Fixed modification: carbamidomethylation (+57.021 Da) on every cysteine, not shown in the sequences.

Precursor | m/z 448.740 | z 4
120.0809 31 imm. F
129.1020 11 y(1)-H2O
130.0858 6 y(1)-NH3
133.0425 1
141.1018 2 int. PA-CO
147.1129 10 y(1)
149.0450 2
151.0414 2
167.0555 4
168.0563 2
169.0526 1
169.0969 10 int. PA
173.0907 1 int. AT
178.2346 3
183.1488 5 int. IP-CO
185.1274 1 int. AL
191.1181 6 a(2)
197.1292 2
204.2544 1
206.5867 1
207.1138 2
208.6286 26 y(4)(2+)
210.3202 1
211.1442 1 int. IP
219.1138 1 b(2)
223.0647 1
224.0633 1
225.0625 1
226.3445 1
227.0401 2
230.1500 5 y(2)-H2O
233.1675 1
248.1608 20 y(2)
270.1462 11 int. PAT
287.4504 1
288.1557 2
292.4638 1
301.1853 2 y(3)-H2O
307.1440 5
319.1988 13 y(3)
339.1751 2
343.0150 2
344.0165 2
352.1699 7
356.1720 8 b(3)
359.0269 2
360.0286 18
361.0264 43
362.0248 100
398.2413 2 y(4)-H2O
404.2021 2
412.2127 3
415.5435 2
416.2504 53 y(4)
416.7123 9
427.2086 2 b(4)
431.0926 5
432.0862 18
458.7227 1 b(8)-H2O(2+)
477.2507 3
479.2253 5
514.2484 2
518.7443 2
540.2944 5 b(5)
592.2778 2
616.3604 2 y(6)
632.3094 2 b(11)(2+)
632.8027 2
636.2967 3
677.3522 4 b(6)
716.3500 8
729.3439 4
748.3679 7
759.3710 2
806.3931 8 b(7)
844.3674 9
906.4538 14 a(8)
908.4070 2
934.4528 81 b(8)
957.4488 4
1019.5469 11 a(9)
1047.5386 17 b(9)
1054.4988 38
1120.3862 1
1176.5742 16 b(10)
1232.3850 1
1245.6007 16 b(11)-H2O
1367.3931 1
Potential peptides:
1) AFHALHEQIESIPATK	99%
Calculated monoisotopic mass: 1790.9315 Da
Organism: Trichoplusia ni
Neutral mass: 1790.931 Da

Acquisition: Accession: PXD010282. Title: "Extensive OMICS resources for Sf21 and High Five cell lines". Species listed for the study: Spodoptera frugiperda and Trichoplusia ni. Conditions of this sample: strain: High Five; material: cells; extract: tryptic peptides, high pH reversed-phase prefractionated; method: MaxQuant Andromeda peak list, HCD FTMS. Protease: trypsin. Multiply charged fragments may be listed at their singly charged m/z, since the data were charge-deconvoluted.